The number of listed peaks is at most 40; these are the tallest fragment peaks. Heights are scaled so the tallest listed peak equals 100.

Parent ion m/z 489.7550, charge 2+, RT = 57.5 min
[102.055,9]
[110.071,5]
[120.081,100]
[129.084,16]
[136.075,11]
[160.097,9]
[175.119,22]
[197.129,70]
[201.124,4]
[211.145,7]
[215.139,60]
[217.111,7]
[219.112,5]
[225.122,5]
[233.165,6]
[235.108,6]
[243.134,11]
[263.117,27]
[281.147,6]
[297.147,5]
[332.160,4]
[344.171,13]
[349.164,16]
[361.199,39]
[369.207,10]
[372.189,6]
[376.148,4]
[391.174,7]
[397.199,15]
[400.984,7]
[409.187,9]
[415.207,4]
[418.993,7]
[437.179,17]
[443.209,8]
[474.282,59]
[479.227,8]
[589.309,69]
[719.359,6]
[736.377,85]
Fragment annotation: a1 at 102.055, imm(F) at 120.081, y1 at 175.119, a2 at 215.139, b2-H2O at 225.122, b2 at 243.134, y2-NH3 at 344.171, y2 at 361.199, b3-H2O at 372.189, y3 at 474.282, y4 at 589.309, y5 at 736.377
Best match: ELFDIWR [confident, 99%]
PTMs: none
Monoisotopic mass: 977.4971 Da
Matched intensity: 61%
Bond coverage: 5 of 6
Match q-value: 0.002

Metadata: Proteolytic enzyme: trypsin.